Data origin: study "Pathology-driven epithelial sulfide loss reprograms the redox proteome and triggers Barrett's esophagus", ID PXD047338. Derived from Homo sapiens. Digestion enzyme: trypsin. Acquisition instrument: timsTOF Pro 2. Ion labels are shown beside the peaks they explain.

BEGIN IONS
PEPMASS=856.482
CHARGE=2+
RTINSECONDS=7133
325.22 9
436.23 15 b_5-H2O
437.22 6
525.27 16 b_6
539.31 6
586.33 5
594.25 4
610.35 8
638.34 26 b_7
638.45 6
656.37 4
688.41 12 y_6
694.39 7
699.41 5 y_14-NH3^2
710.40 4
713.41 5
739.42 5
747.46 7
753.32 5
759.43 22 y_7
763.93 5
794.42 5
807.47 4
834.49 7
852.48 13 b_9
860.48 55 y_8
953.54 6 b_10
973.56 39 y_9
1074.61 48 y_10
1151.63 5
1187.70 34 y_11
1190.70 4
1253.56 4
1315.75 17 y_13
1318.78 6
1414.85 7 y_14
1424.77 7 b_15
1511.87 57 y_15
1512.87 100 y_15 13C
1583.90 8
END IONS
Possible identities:
- EAPVGALTLTALTEGIR: 99%
Modifications: none
Calculated monoisotopic mass: 1710.9516 Da
Share of listed intensity explained: 79%
Backbone bonds with an ion: 10 of 16
Protein's organism: Homo sapiens
Observed mass: 1710.949 Da
Order not fixed by the main ion series: E1-A2, G5-A6, L12-G15, I16-R17